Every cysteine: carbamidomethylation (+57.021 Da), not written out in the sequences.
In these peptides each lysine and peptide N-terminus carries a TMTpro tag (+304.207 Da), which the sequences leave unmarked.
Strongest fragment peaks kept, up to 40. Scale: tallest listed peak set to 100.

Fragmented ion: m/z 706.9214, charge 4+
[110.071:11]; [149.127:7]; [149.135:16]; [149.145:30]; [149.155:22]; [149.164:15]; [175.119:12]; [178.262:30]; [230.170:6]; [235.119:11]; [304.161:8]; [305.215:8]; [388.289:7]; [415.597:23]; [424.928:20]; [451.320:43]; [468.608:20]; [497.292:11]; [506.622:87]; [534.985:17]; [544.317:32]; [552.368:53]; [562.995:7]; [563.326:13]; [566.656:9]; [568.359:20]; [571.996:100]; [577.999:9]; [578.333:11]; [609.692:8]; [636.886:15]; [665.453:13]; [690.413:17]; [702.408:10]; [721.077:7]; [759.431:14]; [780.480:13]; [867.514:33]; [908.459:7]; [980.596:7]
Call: KNGGLGHMNITLLSDITK [99%]
Precursor error: +3.6 ppm
Explained intensity: 52%
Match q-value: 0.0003
From protein: Thioredoxin-dependent peroxide reductase, mitochondrial (Prdx3, P20108)
Organism: Mus musculus
Measured neutral mass: 2823.656 Da
Peak labels: 506.622 b9+++, 552.368 y2, 451.320 y1, 867.514 y5, 544.317 b10+++, 568.359 b6++, 468.608 b8+++, 424.928 b7+++, 636.886 b7++, 759.431 b9++, 780.480 y4, 665.453 y3, 578.333 b11+++ 13C, 110.071 Imm-H, 702.408 b8++, 577.999 b11+++, 305.215 cleaved tag, 980.596 y6

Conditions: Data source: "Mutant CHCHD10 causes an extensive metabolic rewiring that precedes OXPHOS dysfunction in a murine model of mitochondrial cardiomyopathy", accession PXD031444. The sample under study is from Mus musculus. Sample details: material: heart. The digestion used trypsin. Measured on Orbitrap Fusion Lumos (HCD).